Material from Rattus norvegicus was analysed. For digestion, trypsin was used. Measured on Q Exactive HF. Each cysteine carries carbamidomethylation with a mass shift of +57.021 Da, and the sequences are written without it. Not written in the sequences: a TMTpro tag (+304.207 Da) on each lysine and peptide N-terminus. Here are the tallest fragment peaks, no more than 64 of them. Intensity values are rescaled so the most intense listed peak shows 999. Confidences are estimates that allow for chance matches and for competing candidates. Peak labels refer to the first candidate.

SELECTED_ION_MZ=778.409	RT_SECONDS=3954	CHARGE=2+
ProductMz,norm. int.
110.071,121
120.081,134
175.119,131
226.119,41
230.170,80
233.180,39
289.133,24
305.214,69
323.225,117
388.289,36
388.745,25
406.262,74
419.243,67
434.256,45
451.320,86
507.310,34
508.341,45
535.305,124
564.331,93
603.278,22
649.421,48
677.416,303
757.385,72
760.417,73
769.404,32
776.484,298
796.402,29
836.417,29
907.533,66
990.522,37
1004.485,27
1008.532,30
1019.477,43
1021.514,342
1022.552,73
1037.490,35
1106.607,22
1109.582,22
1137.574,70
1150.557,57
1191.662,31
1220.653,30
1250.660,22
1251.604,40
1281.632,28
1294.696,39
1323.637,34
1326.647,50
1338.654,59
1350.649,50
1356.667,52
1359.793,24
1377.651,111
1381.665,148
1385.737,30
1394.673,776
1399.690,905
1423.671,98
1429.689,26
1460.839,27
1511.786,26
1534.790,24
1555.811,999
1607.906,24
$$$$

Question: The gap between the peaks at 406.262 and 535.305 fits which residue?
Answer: Subtraction gives 129.043, which matches the residue mass of glutamate (E) (129.043).

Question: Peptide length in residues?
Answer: 10 residues long.

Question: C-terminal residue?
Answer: Arginine (R)

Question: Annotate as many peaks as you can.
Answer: parent 1555.811, y8 1021.514, imm(F) 120.081, y1 175.119, b2 535.305, b1 406.262, b4 760.417, b7 1137.574, tag ion 305.214, y3 419.243, y9 1150.557, b6-H2O 990.522, a2 507.310, parent-H2O++ 769.404, b6 1008.532, y6 796.402, y8-NH3 1004.485, y2-NH3 289.133, a7 1109.582, b8 1250.660

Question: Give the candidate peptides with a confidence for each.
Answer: TEPQFTELMR
Probability: 99%
Competing matches: -

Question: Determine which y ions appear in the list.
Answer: y1, y3, y6, y8 and y9.

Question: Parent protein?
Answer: Citrate synthase, mitochondrial (Cs, Q8VHF5), residues 247 to 256; the same sequence is also encoded elsewhere (other genes: 1).

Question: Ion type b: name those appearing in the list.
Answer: b1, b2, b4, b6, b7 and b8.

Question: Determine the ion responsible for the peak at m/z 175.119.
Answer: Ion y1 is the peak at m/z 175.119: the last residue (R), charge 1+.